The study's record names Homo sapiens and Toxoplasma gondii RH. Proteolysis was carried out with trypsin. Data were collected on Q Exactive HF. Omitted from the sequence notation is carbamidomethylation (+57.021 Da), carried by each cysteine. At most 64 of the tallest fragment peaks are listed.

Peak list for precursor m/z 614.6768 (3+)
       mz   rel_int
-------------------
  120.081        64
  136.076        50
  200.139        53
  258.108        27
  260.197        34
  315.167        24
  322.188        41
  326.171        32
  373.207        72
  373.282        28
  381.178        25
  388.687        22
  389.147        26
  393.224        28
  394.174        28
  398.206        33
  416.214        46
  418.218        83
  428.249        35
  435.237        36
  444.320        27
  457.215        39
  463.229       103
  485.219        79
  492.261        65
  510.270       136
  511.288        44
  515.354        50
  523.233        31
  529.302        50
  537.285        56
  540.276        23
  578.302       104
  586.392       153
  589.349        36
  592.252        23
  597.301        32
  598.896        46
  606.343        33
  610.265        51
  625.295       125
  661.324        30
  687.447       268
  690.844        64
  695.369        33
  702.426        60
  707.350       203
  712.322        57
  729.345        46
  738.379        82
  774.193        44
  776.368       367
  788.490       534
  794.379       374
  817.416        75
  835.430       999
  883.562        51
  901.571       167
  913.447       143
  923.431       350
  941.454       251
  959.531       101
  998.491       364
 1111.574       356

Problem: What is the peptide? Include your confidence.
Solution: LAHAGQESFLTTAAAIIK 99%

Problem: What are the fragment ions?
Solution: 120.081 = imm(F), 258.108 = QE internal, 260.197 = y(2), 315.167 = TAAA internal, 322.188 = b(3), 373.282 = y(3), 388.687 = b(8)-H2O^2, 393.224 = b(4), 444.320 = y(4), 515.354 = y(5), 578.302 = b(6), 586.392 = y(6), 687.447 = y(7), 690.844 = b(14)-H2O^2, 707.350 = b(7), 776.368 = b(8)-H2O, 788.490 = y(8), 794.379 = b(8), 883.562 = y(9)-H2O, 901.571 = y(9), 923.431 = b(9)-H2O, 941.454 = b(9)
Looks chimeric with: NLQEMILYPIDHPEK, 3+, precursor 613.98. Ions: 373.207 = y(3), 510.270 = y(4), 625.295 = y(5), 738.379 = y(6), 835.430 = y(7), 998.491 = y(8), 1111.574 = y(9)